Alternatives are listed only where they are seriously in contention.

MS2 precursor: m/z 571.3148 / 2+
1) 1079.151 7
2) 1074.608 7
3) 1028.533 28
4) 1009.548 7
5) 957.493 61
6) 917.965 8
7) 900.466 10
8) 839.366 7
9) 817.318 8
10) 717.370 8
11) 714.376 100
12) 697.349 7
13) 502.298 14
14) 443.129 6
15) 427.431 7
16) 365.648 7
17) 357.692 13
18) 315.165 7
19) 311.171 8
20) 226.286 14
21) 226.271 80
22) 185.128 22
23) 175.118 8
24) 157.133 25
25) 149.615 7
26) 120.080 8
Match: IAGSVPDEVVR (prob. 99%)
Modified residues: none | Calculated monoisotopic mass: 1140.6139 Da | Mass error: +1.0 ppm | Share of listed intensity explained: 63% | Bond coverage: 6 of 10 | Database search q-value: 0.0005 | Measured neutral mass: 1140.615 Da | Order not fixed by the main ion series: S4-V5, P6-D7, E8-V10
Interpreted peaks: y1 (175.118), y4 (502.298), y6 (714.376), y6++ (357.692), y8 (900.466), y9 (957.493), y10 (1028.533), b2 (185.128), y6-NH3 (697.349), b4-H2O (311.171), a2 (157.133), internal AGSV (315.165)

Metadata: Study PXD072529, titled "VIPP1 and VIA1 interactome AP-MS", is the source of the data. The study covers Synechocystis sp. PCC 6803 and Chlamydomonas reinhardtii. Digitonin lysis, anti-VIPP1 (Protein A Dynabeads) or anti-FLAG M2 immunoprecipitation, SDS-PAGE, in-gel reduction, alkylation and trypsin digestion; nano-LC C18 with Orbitrap Exploris 480 FAIMS DDA or Orbitrap Astral DIA. Digestion was done with trypsin. The technique used to fragment the peptides was HCD.